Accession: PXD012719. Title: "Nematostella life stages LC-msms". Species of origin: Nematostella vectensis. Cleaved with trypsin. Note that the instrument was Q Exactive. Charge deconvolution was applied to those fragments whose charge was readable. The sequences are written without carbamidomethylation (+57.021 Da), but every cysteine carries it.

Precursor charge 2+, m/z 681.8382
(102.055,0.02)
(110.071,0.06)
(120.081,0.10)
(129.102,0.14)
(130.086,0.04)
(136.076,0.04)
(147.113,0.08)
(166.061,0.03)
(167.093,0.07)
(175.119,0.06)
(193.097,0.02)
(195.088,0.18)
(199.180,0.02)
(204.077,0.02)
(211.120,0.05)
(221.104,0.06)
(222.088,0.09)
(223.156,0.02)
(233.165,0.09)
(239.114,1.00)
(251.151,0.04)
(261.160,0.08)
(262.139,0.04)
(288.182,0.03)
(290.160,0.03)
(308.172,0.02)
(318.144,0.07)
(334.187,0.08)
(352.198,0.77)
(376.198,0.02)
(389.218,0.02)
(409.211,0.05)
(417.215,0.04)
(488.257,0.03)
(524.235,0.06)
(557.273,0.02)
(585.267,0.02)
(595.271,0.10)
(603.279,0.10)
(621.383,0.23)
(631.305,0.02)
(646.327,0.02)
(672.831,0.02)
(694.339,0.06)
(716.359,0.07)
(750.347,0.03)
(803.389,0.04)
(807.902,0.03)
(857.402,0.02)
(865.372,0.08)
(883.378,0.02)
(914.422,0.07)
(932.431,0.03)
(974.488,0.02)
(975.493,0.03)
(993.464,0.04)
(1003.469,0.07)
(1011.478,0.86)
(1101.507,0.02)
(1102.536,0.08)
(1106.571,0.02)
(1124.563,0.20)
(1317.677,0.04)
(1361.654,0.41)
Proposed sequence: THLPGYVADFDK 99%
Mods: none | Calculated mass: 1361.6616 Da | Precursor error: +0.2 ppm | Intensity explained: 67% | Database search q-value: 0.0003 | Organism: Nematostella vectensis
Assignments:
  147.113 y1
  262.139 y2
  409.211 y3
  524.235 y4
  595.271 y5
  694.339 y6
  857.402 y7
  914.422 y8
  1011.478 y9
  1124.563 y10
  239.114 b2
  352.198 b3
  129.102 y1-H2O
  130.086 y1-NH3
  993.464 y9-H2O
  221.104 b2-H2O
  334.187 b3-H2O
  488.257 b5-H2O
  211.120 a2
  672.831 prec-H2O++
  223.156 int. HL-CO
  251.151 int. HL
  318.144 int. PGY
  417.215 int. PGYV
  603.279 int. PGYVAD
  110.071 imm(H)
  120.081 imm(F)
  136.076 imm(Y)